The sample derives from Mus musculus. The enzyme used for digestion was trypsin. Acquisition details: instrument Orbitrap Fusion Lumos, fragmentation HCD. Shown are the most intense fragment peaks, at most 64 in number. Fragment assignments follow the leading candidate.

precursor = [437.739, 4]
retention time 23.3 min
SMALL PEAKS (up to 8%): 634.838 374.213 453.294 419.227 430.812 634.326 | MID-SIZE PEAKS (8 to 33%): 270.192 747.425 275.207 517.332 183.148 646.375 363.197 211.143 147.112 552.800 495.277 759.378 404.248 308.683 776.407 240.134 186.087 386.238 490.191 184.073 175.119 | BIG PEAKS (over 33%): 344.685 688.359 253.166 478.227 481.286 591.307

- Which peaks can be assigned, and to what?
  y1 147.112 | b3-18^2 175.119 | b2-17 253.166 | b2 270.192 | y2 275.207 | y6^2 374.213 | y3-18 386.238 | y3 404.248 | a4 453.294 | b4 481.286 | internal PNYD 490.191 | y7^2 495.277 | y4 517.332 | y8^2 552.800 | y9^2 634.326 | y5 646.375 | y6 747.425 | b6 759.378

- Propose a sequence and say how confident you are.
  LRPNYDK(gg)TEIEKK
Reliability: firm